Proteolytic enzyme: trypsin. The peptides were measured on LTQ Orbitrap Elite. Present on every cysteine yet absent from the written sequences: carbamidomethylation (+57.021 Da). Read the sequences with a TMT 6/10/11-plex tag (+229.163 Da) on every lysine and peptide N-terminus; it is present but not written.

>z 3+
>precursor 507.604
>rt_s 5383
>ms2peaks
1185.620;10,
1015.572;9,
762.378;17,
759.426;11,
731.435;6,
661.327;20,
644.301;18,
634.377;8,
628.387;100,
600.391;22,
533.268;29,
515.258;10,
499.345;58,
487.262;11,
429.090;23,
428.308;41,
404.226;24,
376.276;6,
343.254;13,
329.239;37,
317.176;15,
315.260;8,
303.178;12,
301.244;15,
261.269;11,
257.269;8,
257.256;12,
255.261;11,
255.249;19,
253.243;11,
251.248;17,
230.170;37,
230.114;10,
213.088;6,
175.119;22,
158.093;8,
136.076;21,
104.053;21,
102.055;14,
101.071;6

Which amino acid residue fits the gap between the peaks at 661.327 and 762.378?
The spacing comes out at 101.051. That corresponds to threonine (T), residue mass 101.048.

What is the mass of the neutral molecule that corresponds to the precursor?
The m/z less the proton mass (1.00728), all multiplied by 3, is 1519.790 Da.

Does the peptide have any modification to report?
No, none to report.

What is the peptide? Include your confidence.
  VVAEMTQETGAR, probability 99%

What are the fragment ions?
628.387 b(4), 499.345 b(3), 428.308 b(2), 230.170 intact tag, 329.239 b(1), 533.268 y(5), 404.226 y(4), 175.119 y(1), 600.391 a(4), 104.053 imm M, 661.327 y(6), 644.301 y(6)-NH3, 762.378 y(7), 301.244 a(1), 102.055 imm E, 303.178 y(3), 759.426 b(5), 515.258 y(5)-H2O, 230.114 TQ internal, 158.093 y(1)-NH3, 731.435 a(5), 101.071 imm Q